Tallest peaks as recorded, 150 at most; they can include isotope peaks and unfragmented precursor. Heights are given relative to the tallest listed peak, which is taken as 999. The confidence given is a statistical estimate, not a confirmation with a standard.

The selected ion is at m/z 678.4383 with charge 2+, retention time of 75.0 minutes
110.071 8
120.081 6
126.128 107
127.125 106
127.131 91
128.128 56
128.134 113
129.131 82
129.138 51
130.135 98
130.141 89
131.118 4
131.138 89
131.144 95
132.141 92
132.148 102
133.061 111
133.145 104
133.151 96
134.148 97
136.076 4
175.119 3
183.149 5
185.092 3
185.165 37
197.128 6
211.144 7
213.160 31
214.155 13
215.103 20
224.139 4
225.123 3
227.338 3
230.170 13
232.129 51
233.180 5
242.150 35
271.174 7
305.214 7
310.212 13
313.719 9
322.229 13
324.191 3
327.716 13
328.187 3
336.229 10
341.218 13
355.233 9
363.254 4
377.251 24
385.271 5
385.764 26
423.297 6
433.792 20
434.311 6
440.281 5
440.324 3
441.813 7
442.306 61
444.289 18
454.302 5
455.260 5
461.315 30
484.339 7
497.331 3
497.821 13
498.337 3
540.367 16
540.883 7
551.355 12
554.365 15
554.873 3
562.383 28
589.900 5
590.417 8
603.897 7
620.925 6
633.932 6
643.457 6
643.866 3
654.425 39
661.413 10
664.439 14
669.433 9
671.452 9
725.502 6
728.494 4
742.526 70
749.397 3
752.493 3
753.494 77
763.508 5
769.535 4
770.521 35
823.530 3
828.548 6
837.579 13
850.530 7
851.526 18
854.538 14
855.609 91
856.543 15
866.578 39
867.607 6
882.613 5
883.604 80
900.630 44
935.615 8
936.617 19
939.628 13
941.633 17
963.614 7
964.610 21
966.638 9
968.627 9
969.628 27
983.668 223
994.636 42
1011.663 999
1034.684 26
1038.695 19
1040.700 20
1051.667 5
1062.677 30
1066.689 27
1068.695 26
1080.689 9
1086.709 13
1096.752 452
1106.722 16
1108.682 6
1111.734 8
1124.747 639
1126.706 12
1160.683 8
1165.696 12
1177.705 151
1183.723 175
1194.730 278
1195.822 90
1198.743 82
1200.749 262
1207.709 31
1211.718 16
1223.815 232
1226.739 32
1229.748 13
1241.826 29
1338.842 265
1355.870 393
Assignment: [TMTpro]-RPLVLQLVN, very strong
Modified residues: a TMTpro tag on the N-terminus
Calculated monoisotopic mass: 1354.8621 Da
Error: -0.0 ppm
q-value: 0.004
From protein: Dynamin-1 (Dnm1, P21575)
Location: 67-75
Taxon: Rattus norvegicus
Residues the ladder does not order: P2-L3
Matched peaks:
126.128 reporter
127.125 reporter
127.131 reporter
128.128 reporter
128.134 reporter
129.131 reporter
129.138 reporter
130.135 reporter
130.141 reporter
131.138 reporter
131.144 reporter
132.141 reporter
132.148 reporter
133.145 reporter
133.151 reporter
134.148 reporter
183.149 int(PL-CO)
185.165 int(LV-CO)
211.144 int(PL)
213.160 int(LV)
214.155 int(LQ-CO)
215.103 y2-NH3
232.129 y2
242.150 int(LQ)
305.214 intact tag
310.212 int(PLV)
328.187 y3-NH3
341.218 int(VLQ)
355.233 int(LQL)
377.251 b4-NH3(2+)
385.764 b4(2+)
423.297 int(PLVL)
433.792 b5-NH3(2+)
442.306 b5(2+)
454.302 int(LVLQ)
455.260 y4-H2O
461.315 b1
497.331 b6-H2O(2+)
497.821 b6-NH3(2+)
551.355 int(PLVLQ)
554.365 b7-NH3(2+)
603.897 b8-NH3(2+)
643.457 a3
654.425 b3-NH3
664.439 int(PLVLQL)
669.433 prec-H2O(2+)
671.452 b3
742.526 a4
753.494 b4-NH3
770.521 b4
855.609 a5
866.578 b5-NH3
883.604 b5
983.668 a6
994.636 b6-NH3
1011.663 b6
1096.752 a7
1124.747 b7
1195.822 a8
1223.815 b8
1355.870 prec

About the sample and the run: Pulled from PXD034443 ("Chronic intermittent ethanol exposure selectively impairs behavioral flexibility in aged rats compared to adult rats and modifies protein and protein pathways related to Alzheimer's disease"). The sample is from Rattus norvegicus. The peptides come from proteins digested with trypsin. Mass spectrometer used: Q Exactive HF.